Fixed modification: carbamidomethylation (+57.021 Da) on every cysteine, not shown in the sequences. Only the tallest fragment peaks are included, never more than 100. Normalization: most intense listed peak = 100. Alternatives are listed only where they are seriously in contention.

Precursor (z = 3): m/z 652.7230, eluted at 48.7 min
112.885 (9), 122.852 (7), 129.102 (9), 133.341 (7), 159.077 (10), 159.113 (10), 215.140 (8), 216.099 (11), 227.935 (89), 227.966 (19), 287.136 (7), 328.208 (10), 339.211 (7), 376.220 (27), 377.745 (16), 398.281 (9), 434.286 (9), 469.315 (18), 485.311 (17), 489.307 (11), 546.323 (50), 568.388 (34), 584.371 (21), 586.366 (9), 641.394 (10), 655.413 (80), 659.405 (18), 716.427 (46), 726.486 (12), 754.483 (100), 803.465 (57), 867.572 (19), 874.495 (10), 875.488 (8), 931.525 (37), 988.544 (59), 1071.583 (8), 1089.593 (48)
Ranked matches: {"SVKGLVAVITGGASGLGLGTAK": "high"}
Mods: none | Error: +2.9 ppm | Share of listed intensity explained: 77% | Bonds covered: 14 of 21 | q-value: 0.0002 | Source protein: 3-hydroxyacyl-CoA dehydrogenase type-2 (Hsd17b10, G5BAY5) | Protein positions: 7-28 | Observed mass: 1955.147 Da | Order taken from the database: S1-L5, G19-K22
Fragment annotation: y4 at 376.220, y5 at 489.307, y6 at 546.323, y7 at 659.405, y8 at 716.427, y9 at 803.465, y10 at 874.495, y11 at 931.525, y12 at 988.544, y13 at 1089.593, b5 at 485.311, b6 at 584.371, b7 at 655.413, b7^2 at 328.208, b8 at 754.483, b8^2 at 377.745, b9 at 867.572, b9^2 at 434.286, y1-18 at 129.102, y7-18 at 641.394, y13-18 at 1071.583, a2 at 159.113, a8 at 726.486, internal-TG at 159.077, internal-IT at 215.140, internal-TGG at 216.099, internal-TGGA at 287.136

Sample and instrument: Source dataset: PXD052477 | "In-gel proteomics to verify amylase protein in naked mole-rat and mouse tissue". Species listed for the study: Mus musculus and Heterocephalus glaber. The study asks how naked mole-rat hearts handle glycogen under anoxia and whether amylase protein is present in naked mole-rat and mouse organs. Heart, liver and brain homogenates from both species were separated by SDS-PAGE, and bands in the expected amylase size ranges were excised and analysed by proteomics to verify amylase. Recorded for this sample: extract: in-gel tryptic digest. Cleavage enzyme: trypsin. Note that the data were acquired on Orbitrap Exploris 480 with HCD fragmentation.